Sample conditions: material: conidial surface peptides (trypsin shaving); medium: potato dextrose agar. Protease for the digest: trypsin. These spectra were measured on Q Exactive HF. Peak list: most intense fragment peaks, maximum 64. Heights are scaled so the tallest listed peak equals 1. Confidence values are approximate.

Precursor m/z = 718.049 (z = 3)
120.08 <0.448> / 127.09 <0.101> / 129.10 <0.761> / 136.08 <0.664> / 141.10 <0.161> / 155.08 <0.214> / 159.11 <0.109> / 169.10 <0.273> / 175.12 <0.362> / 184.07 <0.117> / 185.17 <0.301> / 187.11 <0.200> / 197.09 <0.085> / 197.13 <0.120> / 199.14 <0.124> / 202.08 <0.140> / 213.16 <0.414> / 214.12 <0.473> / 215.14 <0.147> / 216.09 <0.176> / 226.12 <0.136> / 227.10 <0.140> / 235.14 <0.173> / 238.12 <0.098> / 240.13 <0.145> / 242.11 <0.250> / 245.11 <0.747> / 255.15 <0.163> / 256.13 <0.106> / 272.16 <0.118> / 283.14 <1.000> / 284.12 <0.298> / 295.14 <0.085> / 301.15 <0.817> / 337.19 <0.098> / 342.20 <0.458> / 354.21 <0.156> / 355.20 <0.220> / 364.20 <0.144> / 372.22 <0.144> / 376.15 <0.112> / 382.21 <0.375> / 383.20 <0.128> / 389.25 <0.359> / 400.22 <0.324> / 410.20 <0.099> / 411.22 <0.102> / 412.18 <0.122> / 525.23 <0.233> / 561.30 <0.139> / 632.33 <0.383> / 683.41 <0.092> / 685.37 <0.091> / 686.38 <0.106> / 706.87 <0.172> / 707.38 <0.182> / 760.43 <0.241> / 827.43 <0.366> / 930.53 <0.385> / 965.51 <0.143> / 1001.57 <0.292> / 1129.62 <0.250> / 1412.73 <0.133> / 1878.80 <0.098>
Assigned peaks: internal PG-CO 127.09, internal PA-CO 141.10, internal PG 155.08, internal SV-CO 159.11, internal PA 169.10, y1 175.12, internal NS-H2O 184.07, internal SV 187.11, b2-NH3 197.09, internal VP 197.13, internal VV 199.14, internal NS 202.08, b2 214.12, internal TI 215.14, internal SPA-H2O 238.12, internal PGS 242.11, internal SPA 256.13, b3-H2O 283.14, b3-NH3 284.12, b3 301.15, y3-NH3 372.22, b4-H2O 382.21, y3 389.25, b4 400.22, internal PGSPA 410.20, internal PADQ 412.18, internal PGSPAD 525.23, y5 561.30, y6 632.33, y14 2+ 706.87, y14 2+ 13C 707.38, y7 760.43, y17 2+ 827.43, y9 930.53, y10 1001.57, y11 1129.62, y14 1412.73
Best hit: VNSVVPGSPADQAGLKAGDTIR (almost certain)
Elemental formula: C91H154N28O32; Share of listed intensity explained: 59%; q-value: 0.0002; Stretches of unproven order: V1-N2, P6-S8, P9-D11, G14-L15, G18-D19, T20-I21